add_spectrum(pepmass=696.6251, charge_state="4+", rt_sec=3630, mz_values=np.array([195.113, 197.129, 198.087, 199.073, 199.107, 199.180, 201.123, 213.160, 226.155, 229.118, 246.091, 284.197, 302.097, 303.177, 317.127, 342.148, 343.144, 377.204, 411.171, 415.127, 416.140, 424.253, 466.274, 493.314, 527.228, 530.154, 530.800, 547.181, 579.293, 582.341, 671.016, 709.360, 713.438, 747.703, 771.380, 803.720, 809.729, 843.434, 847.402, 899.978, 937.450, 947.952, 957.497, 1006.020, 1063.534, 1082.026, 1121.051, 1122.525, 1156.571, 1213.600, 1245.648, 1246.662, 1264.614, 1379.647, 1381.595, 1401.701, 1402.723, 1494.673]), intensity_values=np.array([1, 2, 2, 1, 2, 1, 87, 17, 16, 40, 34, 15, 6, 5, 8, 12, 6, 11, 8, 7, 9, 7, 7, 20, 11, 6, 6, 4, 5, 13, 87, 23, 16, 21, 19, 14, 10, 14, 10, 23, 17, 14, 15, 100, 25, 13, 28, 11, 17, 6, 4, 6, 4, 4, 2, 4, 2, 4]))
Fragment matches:
* 303.177 = y2
* 579.293 = y4
* 937.450 = y7
* 1122.525 = y9
* 1379.647 = y11
* 1494.673 = y12
* 947.952 = y16^2
* 213.160 = b2
* 284.197 = b3
Putative IDs:
1) LVAIPKPAVPTTTDEKANPNFFEQR | high
PTMs: none
Mass error: +2.1 ppm
Bonds covered: 9 of 24
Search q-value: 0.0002

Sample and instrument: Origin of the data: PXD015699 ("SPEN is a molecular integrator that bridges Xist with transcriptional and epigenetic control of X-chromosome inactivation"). Source organism: Mus musculus. Conditions of this sample: material: nuclear extract; extract: GFP-trap immunoprecipitate. The digestion used trypsin. How were the spectra acquired? On Q Exactive HF-X, using HCD.